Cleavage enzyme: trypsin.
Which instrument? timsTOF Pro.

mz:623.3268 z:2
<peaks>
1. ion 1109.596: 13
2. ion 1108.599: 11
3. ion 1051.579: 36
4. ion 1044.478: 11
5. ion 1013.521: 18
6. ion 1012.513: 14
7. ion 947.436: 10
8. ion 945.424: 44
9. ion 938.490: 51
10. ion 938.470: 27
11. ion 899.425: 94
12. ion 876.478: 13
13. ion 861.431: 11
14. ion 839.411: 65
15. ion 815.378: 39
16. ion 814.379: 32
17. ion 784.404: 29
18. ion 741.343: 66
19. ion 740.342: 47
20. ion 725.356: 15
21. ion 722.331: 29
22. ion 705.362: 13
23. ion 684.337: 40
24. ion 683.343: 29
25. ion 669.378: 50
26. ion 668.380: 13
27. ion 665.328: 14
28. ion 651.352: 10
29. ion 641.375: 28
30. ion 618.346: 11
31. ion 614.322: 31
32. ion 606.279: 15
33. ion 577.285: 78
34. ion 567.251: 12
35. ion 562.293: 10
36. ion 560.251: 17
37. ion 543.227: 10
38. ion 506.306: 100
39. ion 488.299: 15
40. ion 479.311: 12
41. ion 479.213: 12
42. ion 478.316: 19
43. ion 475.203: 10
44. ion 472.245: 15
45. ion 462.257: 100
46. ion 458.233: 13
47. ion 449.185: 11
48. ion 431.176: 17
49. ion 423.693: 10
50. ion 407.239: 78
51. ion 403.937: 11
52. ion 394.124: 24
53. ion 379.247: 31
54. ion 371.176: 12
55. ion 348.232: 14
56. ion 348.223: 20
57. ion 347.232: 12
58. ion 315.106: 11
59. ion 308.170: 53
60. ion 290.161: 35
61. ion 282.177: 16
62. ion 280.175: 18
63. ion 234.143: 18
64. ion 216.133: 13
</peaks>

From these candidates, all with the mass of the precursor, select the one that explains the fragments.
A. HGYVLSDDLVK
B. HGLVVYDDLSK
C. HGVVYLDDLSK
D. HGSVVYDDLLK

B, namely HGLVVYDDLSK.

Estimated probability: 99%
Assigned peaks: y2 at 234.143, y3 at 347.232, y4 at 462.257, y5 at 577.285, y6 at 740.342, y7 at 839.411, y8 at 938.490, y9 at 1051.579, y10 at 1108.599, b3 at 308.170, b4 at 407.239, b5 at 506.306, b6 at 669.378, b7 at 784.404, b8 at 899.425, b9 at 1012.513, y2-H2O at 216.133, y5-NH3 at 560.251, y6-H2O at 722.331, b3-H2O at 290.161, b5-H2O at 488.299, b6-H2O at 651.352, a3 at 280.175, a4 at 379.247, a5 at 478.316, a6 at 641.375, prec-H2O(2+) at 614.322, int. YDD at 394.124, int. DDLS at 431.176, y10 iso1 at 1109.596